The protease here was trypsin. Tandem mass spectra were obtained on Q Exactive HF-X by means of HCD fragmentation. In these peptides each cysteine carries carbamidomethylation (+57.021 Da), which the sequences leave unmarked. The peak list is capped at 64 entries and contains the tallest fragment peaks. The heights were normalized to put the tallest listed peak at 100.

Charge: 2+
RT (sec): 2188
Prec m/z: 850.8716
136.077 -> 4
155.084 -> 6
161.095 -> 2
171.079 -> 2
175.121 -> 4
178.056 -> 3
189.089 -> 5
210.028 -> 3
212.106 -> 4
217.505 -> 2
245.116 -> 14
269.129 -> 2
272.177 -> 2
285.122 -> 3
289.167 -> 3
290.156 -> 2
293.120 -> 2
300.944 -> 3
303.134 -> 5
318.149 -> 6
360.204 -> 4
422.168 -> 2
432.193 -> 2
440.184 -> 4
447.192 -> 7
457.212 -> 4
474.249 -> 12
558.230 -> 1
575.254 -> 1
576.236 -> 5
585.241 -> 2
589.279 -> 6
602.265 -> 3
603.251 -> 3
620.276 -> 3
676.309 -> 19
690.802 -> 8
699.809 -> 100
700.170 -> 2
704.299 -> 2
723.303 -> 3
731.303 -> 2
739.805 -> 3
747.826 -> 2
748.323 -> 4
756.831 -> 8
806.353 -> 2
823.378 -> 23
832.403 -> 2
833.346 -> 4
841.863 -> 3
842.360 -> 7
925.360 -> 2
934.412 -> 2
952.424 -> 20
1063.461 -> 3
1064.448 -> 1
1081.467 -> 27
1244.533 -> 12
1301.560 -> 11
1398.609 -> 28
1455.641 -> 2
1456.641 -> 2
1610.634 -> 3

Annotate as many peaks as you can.
136.077 = immonium Y, 155.084 = internal PG, 161.095 = a2, 171.079 = b2-H2O, 175.121 = y1, 189.089 = b2, 212.106 = internal NP, 269.129 = internal NPG, 285.122 = b3-H2O, 289.167 = y2, 303.134 = b3, 318.149 = internal PGY, 360.204 = y3, 432.193 = internal NPGY, 440.184 = b5-NH3, 447.192 = internal PGYE, 457.212 = b5, 474.249 = y4, 576.236 = internal PGYEE, 589.279 = y5, 602.265 = b6-H2O, 603.251 = b6-NH3, 620.276 = b6, 676.309 = y6, 690.802 = y12-H2O^2, 699.809 = y12^2, 723.303 = internal PGYEEF, 731.303 = b7-H2O, 747.826 = y13-H2O^2, 748.323 = y13-NH3^2, 756.831 = y13^2, 806.353 = y7-NH3, 823.378 = y7, 841.863 = p-H2O^2, 842.360 = p-NH3^2, 934.412 = y8-H2O, 952.424 = y8, 1063.461 = y9-H2O, 1064.448 = y9-NH3, 1081.467 = y9, 1244.533 = y10, 1301.560 = y11, 1398.609 = y12

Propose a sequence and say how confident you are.
TSNPGYEEFSDNANR
Probability correct: 0.99

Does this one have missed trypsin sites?
Count: 0.

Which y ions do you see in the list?
y1, y2, y3, y4, y5, y6, y7, y8, y9, y10, y11, y12 and y13.

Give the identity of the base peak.
m/z 699.809 = y12^2; the last 12 residues (PGYEEFSDNANR), charge 2+.